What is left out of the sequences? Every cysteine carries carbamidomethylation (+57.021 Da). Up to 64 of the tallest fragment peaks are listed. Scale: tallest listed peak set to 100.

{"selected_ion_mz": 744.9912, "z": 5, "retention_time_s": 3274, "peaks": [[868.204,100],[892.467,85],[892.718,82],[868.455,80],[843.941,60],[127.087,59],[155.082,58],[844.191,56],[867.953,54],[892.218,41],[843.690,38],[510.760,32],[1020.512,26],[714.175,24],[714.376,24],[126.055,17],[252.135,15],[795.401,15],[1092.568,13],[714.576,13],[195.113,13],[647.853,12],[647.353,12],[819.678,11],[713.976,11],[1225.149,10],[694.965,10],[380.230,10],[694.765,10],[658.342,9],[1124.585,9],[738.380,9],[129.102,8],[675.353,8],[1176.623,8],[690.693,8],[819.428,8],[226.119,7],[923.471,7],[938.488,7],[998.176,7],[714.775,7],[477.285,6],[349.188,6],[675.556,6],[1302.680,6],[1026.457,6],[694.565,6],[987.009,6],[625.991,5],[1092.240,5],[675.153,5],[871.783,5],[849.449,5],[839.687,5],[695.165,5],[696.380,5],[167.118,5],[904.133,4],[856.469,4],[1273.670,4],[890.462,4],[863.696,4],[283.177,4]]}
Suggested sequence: GPPPPPGKPQGPPQQGGNRPQGPPPPGKPQGPPPQGDK isolated at M+1 (prob. 0.85); anything else (prob. 0.15)
Modified residues: none
Matched intensity: 36%
Backbone bonds with an ion: 13 of 37
From protein: Basic salivary proline-rich protein 1 (PRB1, P04280)
Organism: Homo sapiens
Observed mass: 3719.920 Da (M+1 peak)
Peak annotations: a2 at 127.087 | b2 at 155.082 | y10++ at 510.760 | y10 at 1020.512 | y36^5 iso1 at 714.175 | y36^5 iso2 at 714.376 | b3 at 252.135 | y8 at 795.401 | y33+++ iso1 at 1092.568 | y36^5 iso3 at 714.576 | y36^5 at 713.976 | y35^5 iso2 at 694.965 | PPGK internal at 380.230 | y35^5 iso1 at 694.765 | b14-NH3++ at 658.342 | y34+++ at 1124.585 | y7 at 738.380 | y1-H2O at 129.102 | b21+++ at 690.693 | y19++ at 938.488 | y30+++ at 998.176 | PPPGK internal at 477.285 | b4 at 349.188 | y13 at 1302.680 | y35^5 at 694.565 | y19+++ at 625.991 | y33+++ at 1092.240 | y26+++ at 871.783 | y35^5 iso3 at 695.165 | y27+++ at 904.133 | PGK internal at 283.177

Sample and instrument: Taxon: Homo sapiens. Conditions of this sample: material: stimulated saliva; extract: LysC and trypsin digest; method: nano-LC C18 reversed phase, Q Exactive HF, top12 DDA HCD. How were the ions fragmented? By HCD.